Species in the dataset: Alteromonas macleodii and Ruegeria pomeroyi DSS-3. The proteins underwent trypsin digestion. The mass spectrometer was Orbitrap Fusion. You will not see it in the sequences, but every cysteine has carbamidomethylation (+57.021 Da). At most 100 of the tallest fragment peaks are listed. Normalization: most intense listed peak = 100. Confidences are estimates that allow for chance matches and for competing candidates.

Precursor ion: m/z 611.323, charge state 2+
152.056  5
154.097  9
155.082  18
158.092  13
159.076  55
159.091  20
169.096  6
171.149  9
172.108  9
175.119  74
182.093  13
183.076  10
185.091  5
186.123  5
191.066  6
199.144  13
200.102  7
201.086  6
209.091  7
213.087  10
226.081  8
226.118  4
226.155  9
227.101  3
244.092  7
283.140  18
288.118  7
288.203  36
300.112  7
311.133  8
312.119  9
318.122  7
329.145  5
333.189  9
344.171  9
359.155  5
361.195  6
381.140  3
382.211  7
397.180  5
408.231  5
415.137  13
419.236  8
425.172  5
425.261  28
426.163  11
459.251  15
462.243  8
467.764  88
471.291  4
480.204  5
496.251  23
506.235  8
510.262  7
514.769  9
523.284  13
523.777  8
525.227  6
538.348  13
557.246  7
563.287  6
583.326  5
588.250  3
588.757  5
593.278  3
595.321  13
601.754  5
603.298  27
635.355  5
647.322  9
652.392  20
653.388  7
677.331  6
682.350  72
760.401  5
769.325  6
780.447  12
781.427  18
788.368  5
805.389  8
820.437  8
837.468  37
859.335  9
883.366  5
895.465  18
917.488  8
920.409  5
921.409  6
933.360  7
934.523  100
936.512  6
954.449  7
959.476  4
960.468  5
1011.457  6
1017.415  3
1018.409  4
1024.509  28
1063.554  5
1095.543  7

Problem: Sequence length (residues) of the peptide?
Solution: It has 11 residues.

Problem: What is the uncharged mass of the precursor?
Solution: 1220.631 Da, calculated as (m/z − 1.00728) × 2.

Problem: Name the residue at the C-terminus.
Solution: R, arginine.

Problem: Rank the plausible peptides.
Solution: SAEPGQNLHLR 99%

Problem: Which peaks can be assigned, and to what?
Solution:
155.082	PG internal
158.092	y1-NH3
159.076	b2
175.119	y1
183.076	AE-H2O internal
201.086	AE internal
209.091	EP-H2O internal
227.101	EP internal
283.140	PGQ internal
288.118	b3
288.203	y2
382.211	y6-NH3(2+)
397.180	PGQN internal
408.231	y3-NH3
419.236	y7(2+)
425.261	y3
459.251	y8-NH3(2+)
467.764	y8(2+)
523.284	y9-H2O(2+)
523.777	y9-NH3(2+)
538.348	y4
635.355	y5-NH3
647.322	PGQNLH internal
652.392	y5
780.447	y6
820.437	y7-NH3
837.468	y7
917.488	y8-NH3
934.523	y8
1063.554	y9
Apparently also in the isolation window: QAENVSVYSAR, charge 2, m/z 612.30; its peaks: b2 200.102, b3 329.145, y3 333.189, y4 496.251, y5 595.321, y6 682.350, y8 895.465, y9 1024.509, y10 1095.543